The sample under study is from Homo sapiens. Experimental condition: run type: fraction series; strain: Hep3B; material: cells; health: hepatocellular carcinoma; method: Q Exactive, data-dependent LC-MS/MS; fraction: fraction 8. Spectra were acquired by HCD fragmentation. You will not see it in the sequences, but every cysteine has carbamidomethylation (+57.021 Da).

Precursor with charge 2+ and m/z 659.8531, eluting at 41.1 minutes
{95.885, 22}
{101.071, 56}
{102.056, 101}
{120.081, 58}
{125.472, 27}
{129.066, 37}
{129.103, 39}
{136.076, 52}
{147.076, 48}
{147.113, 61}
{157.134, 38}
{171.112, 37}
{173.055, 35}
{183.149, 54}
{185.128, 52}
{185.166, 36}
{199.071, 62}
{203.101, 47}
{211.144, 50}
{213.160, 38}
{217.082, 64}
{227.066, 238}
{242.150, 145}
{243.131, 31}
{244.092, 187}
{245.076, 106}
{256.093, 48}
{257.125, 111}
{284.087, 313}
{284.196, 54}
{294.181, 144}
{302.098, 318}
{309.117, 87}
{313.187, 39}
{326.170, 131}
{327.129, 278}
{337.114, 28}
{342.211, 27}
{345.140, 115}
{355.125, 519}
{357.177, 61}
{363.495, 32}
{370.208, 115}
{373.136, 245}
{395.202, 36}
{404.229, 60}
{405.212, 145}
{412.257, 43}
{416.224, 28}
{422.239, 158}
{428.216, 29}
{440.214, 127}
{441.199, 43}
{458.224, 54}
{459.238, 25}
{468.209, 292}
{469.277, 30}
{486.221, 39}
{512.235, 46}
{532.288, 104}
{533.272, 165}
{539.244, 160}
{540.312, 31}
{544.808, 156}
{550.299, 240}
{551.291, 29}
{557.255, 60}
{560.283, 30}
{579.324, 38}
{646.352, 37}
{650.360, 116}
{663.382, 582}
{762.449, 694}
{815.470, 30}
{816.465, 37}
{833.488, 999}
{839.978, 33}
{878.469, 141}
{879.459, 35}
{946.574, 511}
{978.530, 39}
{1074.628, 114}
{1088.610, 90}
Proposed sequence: EDGALAVLQQFK, 99%
Modified residues: none
Elemental formula: C59H95N15O19
Monoisotopic mass: 1317.6929 Da
Explained intensity: 79%
Bonds covered: 10 of 11
Protein: Heterogeneous nuclear ribonucleoprotein Q (SYNCRIP, O60506)
Position in protein: 70-81
Residues whose order the peaks leave open: E1-D2
Ion assignments: 833.49 -> y7; 762.45 -> y6; 663.38 -> y5; 355.13 -> b4-H2O; 946.57 -> y8; 302.10 -> b3; 284.09 -> b3-H2O; 468.21 -> b5-H2O; 373.14 -> b4; 550.30 -> y4; 227.07 -> b2-H2O; 244.09 -> int(DGA); 533.27 -> y4-NH3; 539.24 -> b6-H2O; 422.24 -> y3; 242.15 -> int(LQ); 405.21 -> y3-NH3; 294.18 -> y2; 370.21 -> int(LQQ); 345.14 -> a4; 1074.63 -> y10; 257.13 -> int(QQ); 245.08 -> b2; 532.29 -> y4-H2O; 102.06 -> a1; 217.08 -> a2; 147.11 -> y1; 357.18 -> int(DGAL); 404.23 -> y3-H2O; 557.26 -> b6; 120.08 -> imm(F); 101.07 -> imm(Q); 458.22 -> a5; 284.20 -> int(LAV); 185.13 -> int(AL); 412.26 -> int(AVLQ); 313.19 -> int(GALA); 129.10 -> y1-H2O; 486.22 -> b5; 157.13 -> int(AL-CO); 213.16 -> int(VL); 171.11 -> int(AV); 816.47 -> y7-NH3; 646.35 -> y5-NH3; 129.07 -> int(GA); 185.17 -> int(VL-CO); 879.46 -> b9-H2O; 173.06 -> int(DG); 469.28 -> int(VLQQ)